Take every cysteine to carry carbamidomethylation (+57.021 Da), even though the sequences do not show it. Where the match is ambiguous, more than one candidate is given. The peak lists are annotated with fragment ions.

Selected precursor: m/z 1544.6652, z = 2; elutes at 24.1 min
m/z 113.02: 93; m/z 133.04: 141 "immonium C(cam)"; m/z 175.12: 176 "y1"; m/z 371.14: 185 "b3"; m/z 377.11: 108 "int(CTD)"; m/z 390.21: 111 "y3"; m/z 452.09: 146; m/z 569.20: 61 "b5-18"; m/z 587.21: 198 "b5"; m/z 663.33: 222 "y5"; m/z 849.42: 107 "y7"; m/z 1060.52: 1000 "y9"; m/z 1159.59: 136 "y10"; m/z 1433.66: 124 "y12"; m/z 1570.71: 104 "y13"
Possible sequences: {"[Gln->pyro-Glu]-QVCTDINECETGQHNCVPNSVCINTR": "90%"}
PTMs: cyclisation to pyroglutamate on the N-terminus; Elemental formula: C121H194N40O47S4; Monoisotopic mass: 3087.2903 Da; Precursor error: +8.3 ppm; Share of listed intensity explained: 92%; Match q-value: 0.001; Measured neutral mass: 3087.316 Da

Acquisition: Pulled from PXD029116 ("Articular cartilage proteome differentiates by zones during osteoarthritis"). Biological source: Homo sapiens. Recorded for this sample: material: articular cartilage; extract: deep zone. Enzyme: trypsin. Instrument | Q Exactive.